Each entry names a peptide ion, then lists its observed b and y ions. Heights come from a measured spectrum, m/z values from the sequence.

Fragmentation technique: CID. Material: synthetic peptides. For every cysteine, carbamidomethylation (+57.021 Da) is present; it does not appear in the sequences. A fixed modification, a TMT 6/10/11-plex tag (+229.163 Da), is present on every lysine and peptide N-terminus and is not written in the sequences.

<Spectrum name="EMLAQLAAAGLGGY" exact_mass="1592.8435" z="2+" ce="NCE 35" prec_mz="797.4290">
<peaks>
<ion mz="296.12" height="74" ann="y3"/>
<ion mz="409.21" height="111" ann="y4"/>
<ion mz="466.23" height="407" ann="y5"/>
<ion mz="490.25" height="37" ann="b2"/>
<ion mz="537.27" height="481" ann="y6"/>
<ion mz="603.34" height="148" ann="b3"/>
<ion mz="608.30" height="666" ann="y7"/>
<ion mz="674.37" height="111" ann="b4"/>
<ion mz="679.34" height="999" ann="y8"/>
<ion mz="802.43" height="37" ann="b5"/>
<ion mz="915.52" height="333" ann="b6"/>
<ion mz="920.48" height="74" ann="y10"/>
<ion mz="986.55" height="666" ann="b7"/>
<ion mz="991.52" height="74" ann="y11"/>
<ion mz="1057.59" height="703" ann="b8"/>
<ion mz="1128.63" height="777" ann="b9"/>
<ion mz="1185.65" height="222" ann="b10"/>
</peaks>
</Spectrum>

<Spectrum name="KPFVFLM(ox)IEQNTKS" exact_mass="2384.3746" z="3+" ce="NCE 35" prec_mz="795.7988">
<peaks>
<ion mz="294.22" height="20" ann="b1 2+"/>
<ion mz="342.74" height="20" ann="b2 2+"/>
<ion mz="403.73" height="20" ann="y5 2+"/>
<ion mz="416.28" height="60" ann="b3 2+"/>
<ion mz="463.31" height="120" ann="y2"/>
<ion mz="465.81" height="130" ann="b4 2+"/>
<ion mz="468.25" height="20" ann="y6 2+"/>
<ion mz="524.80" height="40" ann="y7 2+"/>
<ion mz="539.35" height="280" ann="b5 2+"/>
<ion mz="564.36" height="150" ann="y3"/>
<ion mz="587.43" height="140" ann="b1"/>
<ion mz="595.89" height="480" ann="b6 2+"/>
<ion mz="598.31" height="30" ann="y8 2+"/>
<ion mz="654.86" height="30" ann="y9 2+"/>
<ion mz="669.41" height="999" ann="b7 2+"/>
<ion mz="678.40" height="320" ann="y4"/>
<ion mz="684.48" height="30" ann="b2"/>
<ion mz="725.95" height="589" ann="b8 2+"/>
<ion mz="728.39" height="70" ann="y10 2+"/>
<ion mz="777.92" height="370" ann="y11 2+"/>
<ion mz="806.46" height="190" ann="y5"/>
<ion mz="831.55" height="40" ann="b3"/>
<ion mz="854.50" height="400" ann="b10 2+"/>
<ion mz="899.98" height="30" ann="y13 2+"/>
<ion mz="911.52" height="230" ann="b11 2+"/>
<ion mz="930.62" height="130" ann="b4"/>
<ion mz="935.50" height="340" ann="y6"/>
<ion mz="962.04" height="140" ann="b12 2+"/>
<ion mz="1048.58" height="190" ann="y7"/>
<ion mz="1077.69" height="80" ann="b5"/>
<ion mz="1190.77" height="90" ann="b6"/>
<ion mz="1195.62" height="80" ann="y8"/>
<ion mz="1308.70" height="20" ann="y9"/>
<ion mz="1337.81" height="40" ann="b7"/>
<ion mz="1455.77" height="10" ann="y10"/>
<ion mz="1579.93" height="10" ann="b9"/>
</peaks>
</Spectrum>

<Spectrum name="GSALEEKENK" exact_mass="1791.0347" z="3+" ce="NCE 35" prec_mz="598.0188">
<peaks>
<ion mz="287.19" height="95" ann="b1"/>
<ion mz="374.22" height="95" ann="b2"/>
<ion mz="376.28" height="476" ann="y1"/>
<ion mz="445.26" height="190" ann="b3"/>
<ion mz="488.81" height="856" ann="y4 2+"/>
<ion mz="490.32" height="619" ann="y2"/>
<ion mz="553.33" height="999" ann="y5 2+"/>
<ion mz="558.34" height="333" ann="b4"/>
<ion mz="587.35" height="571" ann="b7 2+"/>
<ion mz="617.86" height="238" ann="y6 2+"/>
<ion mz="619.36" height="143" ann="y3"/>
<ion mz="651.87" height="571" ann="b8 2+"/>
<ion mz="674.40" height="190" ann="y7 2+"/>
<ion mz="687.39" height="523" ann="b5"/>
<ion mz="708.89" height="523" ann="b9 2+"/>
<ion mz="709.92" height="285" ann="y8 2+"/>
<ion mz="753.43" height="190" ann="y9 2+"/>
<ion mz="816.43" height="428" ann="b6"/>
<ion mz="976.62" height="48" ann="y4"/>
</peaks>
</Spectrum>

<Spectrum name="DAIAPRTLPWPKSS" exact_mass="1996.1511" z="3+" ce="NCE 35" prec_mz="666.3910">
<peaks>
<ion mz="345.20" height="223" ann="b1"/>
<ion mz="416.23" height="105" ann="b2"/>
<ion mz="417.24" height="66" ann="y5 2+"/>
<ion mz="427.26" height="145" ann="b6 2+"/>
<ion mz="465.77" height="26" ann="y6 2+"/>
<ion mz="477.78" height="66" ann="b7 2+"/>
<ion mz="529.32" height="237" ann="b3"/>
<ion mz="534.32" height="92" ann="b8 2+"/>
<ion mz="550.34" height="26" ann="y3"/>
<ion mz="582.85" height="79" ann="b9 2+"/>
<ion mz="600.36" height="486" ann="b4"/>
<ion mz="647.39" height="789" ann="y4"/>
<ion mz="650.88" height="118" ann="y9 2+"/>
<ion mz="675.89" height="66" ann="b10 2+"/>
<ion mz="699.41" height="92" ann="y10 2+"/>
<ion mz="734.93" height="184" ann="y11 2+"/>
<ion mz="791.47" height="223" ann="y12 2+"/>
<ion mz="826.99" height="999" ann="y13 2+"/>
<ion mz="833.47" height="131" ann="y5"/>
<ion mz="853.51" height="26" ann="b6"/>
<ion mz="903.05" height="39" ann="b12 2+"/>
<ion mz="930.52" height="421" ann="y6"/>
<ion mz="946.56" height="26" ann="b13 2+"/>
<ion mz="1043.61" height="53" ann="y7"/>
<ion mz="1067.64" height="39" ann="b8"/>
<ion mz="1144.66" height="53" ann="y8"/>
<ion mz="1350.77" height="26" ann="b10"/>
</peaks>
</Spectrum>

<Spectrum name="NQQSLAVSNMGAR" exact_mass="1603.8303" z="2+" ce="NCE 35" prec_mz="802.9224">
<peaks>
<ion mz="246.16" height="30" ann="y2"/>
<ion mz="303.18" height="80" ann="y3"/>
<ion mz="344.21" height="430" ann="b1"/>
<ion mz="367.68" height="10" ann="y7 2+"/>
<ion mz="434.22" height="130" ann="y4"/>
<ion mz="472.27" height="440" ann="b2"/>
<ion mz="503.26" height="20" ann="y10 2+"/>
<ion mz="548.26" height="150" ann="y5"/>
<ion mz="600.33" height="609" ann="b3"/>
<ion mz="631.32" height="30" ann="y12 2+"/>
<ion mz="635.29" height="739" ann="y6"/>
<ion mz="687.36" height="659" ann="b4"/>
<ion mz="734.36" height="470" ann="y7"/>
<ion mz="805.40" height="70" ann="y8"/>
<ion mz="871.48" height="999" ann="b6"/>
<ion mz="918.48" height="390" ann="y9"/>
<ion mz="970.55" height="929" ann="b7"/>
<ion mz="1005.51" height="809" ann="y10"/>
<ion mz="1057.58" height="240" ann="b8"/>
<ion mz="1133.57" height="509" ann="y11"/>
<ion mz="1171.63" height="230" ann="b9"/>
<ion mz="1261.63" height="410" ann="y12"/>
<ion mz="1302.67" height="170" ann="b10"/>
<ion mz="1359.69" height="120" ann="b11"/>
<ion mz="1430.73" height="290" ann="b12"/>
</peaks>
</Spectrum>

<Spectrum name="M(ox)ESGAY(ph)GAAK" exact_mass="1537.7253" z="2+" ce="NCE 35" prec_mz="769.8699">
<peaks>
<ion mz="376.28" height="220" ann="y1"/>
<ion mz="377.21" height="80" ann="b1"/>
<ion mz="409.70" height="30" ann="y5 2+"/>
<ion mz="445.22" height="50" ann="y6 2+"/>
<ion mz="447.31" height="90" ann="y2"/>
<ion mz="473.73" height="170" ann="y7 2+"/>
<ion mz="506.25" height="200" ann="b2"/>
<ion mz="518.35" height="30" ann="y3"/>
<ion mz="575.37" height="120" ann="y4"/>
<ion mz="593.28" height="100" ann="b3"/>
<ion mz="650.30" height="50" ann="b4"/>
<ion mz="721.34" height="999" ann="b5"/>
<ion mz="818.40" height="80" ann="y5"/>
<ion mz="889.44" height="40" ann="y6"/>
<ion mz="946.46" height="180" ann="y7"/>
<ion mz="964.37" height="30" ann="b6"/>
<ion mz="1021.39" height="20" ann="b7"/>
<ion mz="1033.49" height="260" ann="y8"/>
<ion mz="1092.43" height="60" ann="b8"/>
<ion mz="1162.53" height="40" ann="y9"/>
<ion mz="1163.46" height="90" ann="b9"/>
</peaks>
</Spectrum>

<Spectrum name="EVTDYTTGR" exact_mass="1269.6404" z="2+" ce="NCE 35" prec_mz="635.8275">
<peaks>
<ion mz="333.19" height="10" ann="y3"/>
<ion mz="359.21" height="120" ann="b1"/>
<ion mz="434.24" height="20" ann="y4"/>
<ion mz="458.28" height="70" ann="b2"/>
<ion mz="559.33" height="40" ann="b3"/>
<ion mz="597.30" height="999" ann="y5"/>
<ion mz="674.36" height="989" ann="b4"/>
<ion mz="712.33" height="30" ann="y6"/>
<ion mz="813.37" height="100" ann="y7"/>
<ion mz="837.42" height="90" ann="b5"/>
<ion mz="912.44" height="150" ann="y8"/>
<ion mz="938.47" height="70" ann="b6"/>
<ion mz="1039.51" height="30" ann="b7"/>
<ion mz="1096.54" height="40" ann="b8"/>
</peaks>
</Spectrum>

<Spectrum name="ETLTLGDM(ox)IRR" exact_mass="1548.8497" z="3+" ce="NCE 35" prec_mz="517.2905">
<peaks>
<ion mz="296.17" height="999" ann="y4 2+"/>
<ion mz="674.39" height="333" ann="b4"/>
<ion mz="688.38" height="999" ann="b10 2+"/>
<ion mz="959.52" height="666" ann="b7"/>
</peaks>
</Spectrum>